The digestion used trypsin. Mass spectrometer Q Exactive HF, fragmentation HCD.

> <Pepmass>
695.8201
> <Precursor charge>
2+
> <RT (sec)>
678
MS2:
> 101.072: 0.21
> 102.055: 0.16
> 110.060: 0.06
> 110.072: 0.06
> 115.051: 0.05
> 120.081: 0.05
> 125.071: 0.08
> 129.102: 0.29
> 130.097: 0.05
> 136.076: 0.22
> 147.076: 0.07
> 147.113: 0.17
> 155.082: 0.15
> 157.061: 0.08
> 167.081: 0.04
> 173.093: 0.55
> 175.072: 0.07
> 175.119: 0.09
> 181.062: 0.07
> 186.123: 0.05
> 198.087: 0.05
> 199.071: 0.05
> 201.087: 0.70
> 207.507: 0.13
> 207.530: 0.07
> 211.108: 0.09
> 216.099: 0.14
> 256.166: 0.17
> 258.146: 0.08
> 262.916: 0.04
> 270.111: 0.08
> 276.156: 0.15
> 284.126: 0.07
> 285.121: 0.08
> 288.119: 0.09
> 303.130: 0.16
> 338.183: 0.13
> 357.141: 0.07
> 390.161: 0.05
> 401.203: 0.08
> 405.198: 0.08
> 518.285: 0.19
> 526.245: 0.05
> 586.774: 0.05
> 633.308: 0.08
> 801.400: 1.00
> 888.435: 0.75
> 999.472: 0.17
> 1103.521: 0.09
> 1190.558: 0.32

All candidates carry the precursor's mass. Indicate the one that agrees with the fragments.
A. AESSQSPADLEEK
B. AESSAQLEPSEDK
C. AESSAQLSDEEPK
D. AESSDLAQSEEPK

Candidate A: AESSQSPADLEEK. Series b and y, matched ions: 12 for A, 5 for B, 5 for C and 5 for D.

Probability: 99%
Peak identities:
imm. Q	101.072
imm. E	102.055
y1-H2O	129.102
int(SS-CO)	147.076
y1	147.113
int(SS-H2O)	157.061
a2	173.093
int(SS)	175.072
int(SQ-H2O)	198.087
b2	201.087
int(SQ)	216.099
y2-H2O	258.146
b3-H2O	270.111
y2	276.156
int(PAD)	284.126
int(SSQ-H2O)	285.121
b3	288.119
int(SSQ)	303.130
b4-H2O	357.141
int(SSQS)	390.161
y7^2+	401.203
y3	405.198
y4	518.285
y11-H2O^2+	586.774
y5	633.308
y7	801.400
y8	888.435
y9-NH3	999.472
y10	1103.521
y11	1190.558